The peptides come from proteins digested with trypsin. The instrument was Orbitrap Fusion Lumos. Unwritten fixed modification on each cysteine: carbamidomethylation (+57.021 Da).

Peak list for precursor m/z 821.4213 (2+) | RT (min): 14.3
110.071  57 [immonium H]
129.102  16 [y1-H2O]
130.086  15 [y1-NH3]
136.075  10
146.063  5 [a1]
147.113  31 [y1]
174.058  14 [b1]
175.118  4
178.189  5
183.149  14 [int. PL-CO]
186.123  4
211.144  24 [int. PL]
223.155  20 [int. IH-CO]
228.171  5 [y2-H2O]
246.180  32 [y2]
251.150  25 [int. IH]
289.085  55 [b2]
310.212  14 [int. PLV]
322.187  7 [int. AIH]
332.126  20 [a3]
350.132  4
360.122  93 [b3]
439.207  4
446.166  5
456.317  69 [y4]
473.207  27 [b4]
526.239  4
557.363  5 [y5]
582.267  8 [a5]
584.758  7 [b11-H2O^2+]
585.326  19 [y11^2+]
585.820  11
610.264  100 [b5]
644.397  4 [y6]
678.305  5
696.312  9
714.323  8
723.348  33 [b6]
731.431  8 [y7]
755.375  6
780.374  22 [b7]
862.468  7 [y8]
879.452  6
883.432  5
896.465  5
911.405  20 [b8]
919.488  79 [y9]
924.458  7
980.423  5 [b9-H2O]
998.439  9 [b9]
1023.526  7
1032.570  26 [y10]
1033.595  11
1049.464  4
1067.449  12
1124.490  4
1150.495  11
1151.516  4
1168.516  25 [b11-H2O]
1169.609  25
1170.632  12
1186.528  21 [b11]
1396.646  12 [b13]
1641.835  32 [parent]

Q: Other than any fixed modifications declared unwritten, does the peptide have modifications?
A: Yes, acetylation on the N-terminus.

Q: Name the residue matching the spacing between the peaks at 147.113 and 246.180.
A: The gap amounts to 99.067; the matching residue is valine (V) at residue mass 99.068.

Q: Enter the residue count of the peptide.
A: Residues: 15.

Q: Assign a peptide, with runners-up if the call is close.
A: [+42.0106]-MDAIHIGMSSTPLVK
Conf.: very strong